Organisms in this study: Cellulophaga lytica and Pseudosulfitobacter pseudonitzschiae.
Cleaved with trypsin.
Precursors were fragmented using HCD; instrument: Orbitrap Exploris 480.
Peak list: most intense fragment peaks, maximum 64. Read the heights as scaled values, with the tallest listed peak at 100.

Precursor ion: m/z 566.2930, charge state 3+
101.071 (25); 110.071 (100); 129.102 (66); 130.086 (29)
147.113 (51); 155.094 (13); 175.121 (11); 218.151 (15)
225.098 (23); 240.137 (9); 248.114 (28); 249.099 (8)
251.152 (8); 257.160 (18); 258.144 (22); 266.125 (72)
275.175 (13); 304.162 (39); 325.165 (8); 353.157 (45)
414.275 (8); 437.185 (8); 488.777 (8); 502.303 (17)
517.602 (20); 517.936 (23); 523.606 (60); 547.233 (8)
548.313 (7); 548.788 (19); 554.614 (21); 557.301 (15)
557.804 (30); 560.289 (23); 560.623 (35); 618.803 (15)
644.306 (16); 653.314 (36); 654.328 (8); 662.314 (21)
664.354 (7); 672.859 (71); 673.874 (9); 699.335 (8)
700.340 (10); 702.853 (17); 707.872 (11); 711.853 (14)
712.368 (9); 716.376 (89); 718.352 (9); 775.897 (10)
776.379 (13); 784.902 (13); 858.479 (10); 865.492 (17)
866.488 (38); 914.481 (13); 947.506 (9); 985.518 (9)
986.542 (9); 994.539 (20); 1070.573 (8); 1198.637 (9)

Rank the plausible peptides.
GAHSPDERVSISSVQK
Conf.: 0.99
Also possible: none

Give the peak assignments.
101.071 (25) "a2"; 110.071 (100) "imm. H"; 129.102 (66) "y1-H2O"; 130.086 (29) "y1-NH3"
147.113 (51) "y1"; 155.094 (13) "?"; 175.121 (11) "?"; 218.151 (15) "?"
225.098 (23) "int(HS)"; 240.137 (9) "?"; 248.114 (28) "b3-H2O"; 249.099 (8) "?"
251.152 (8) "?"; 257.160 (18) "y2-H2O"; 258.144 (22) "y2-NH3"; 266.125 (72) "b3"
275.175 (13) "y2"; 304.162 (39) "?"; 325.165 (8) "?"; 353.157 (45) "b4"
414.275 (8) "?"; 437.185 (8) "?"; 488.777 (8) "?"; 502.303 (17) "y9++"
517.602 (20) "?"; 517.936 (23) "?"; 523.606 (60) "y14+++"; 547.233 (8) "b6-H2O"
548.313 (7) "?"; 548.788 (19) "?"; 554.614 (21) "?"; 557.301 (15) "?"
557.804 (30) "?"; 560.289 (23) "precursor-H2O+++"; 560.623 (35) "precursor-NH3+++"; 618.803 (15) "b12++"
644.306 (16) "?"; 653.314 (36) "b13-H2O++"; 654.328 (8) "?"; 662.314 (21) "b13++"
664.354 (7) "y12-NH3++"; 672.859 (71) "y12++"; 673.874 (9) "?"; 699.335 (8) "?"
700.340 (10) "?"; 702.853 (17) "b14-H2O++"; 707.872 (11) "y13-NH3++"; 711.853 (14) "b14++"
712.368 (9) "?"; 716.376 (89) "y13++"; 718.352 (9) "?"; 775.897 (10) "?"
776.379 (13) "?"; 784.902 (13) "y14++"; 858.479 (10) "?"; 865.492 (17) "?"
866.488 (38) "?"; 914.481 (13) "?"; 947.506 (9) "?"; 985.518 (9) "?"
986.542 (9) "?"; 994.539 (20) "?"; 1070.573 (8) "?"; 1198.637 (9) "?"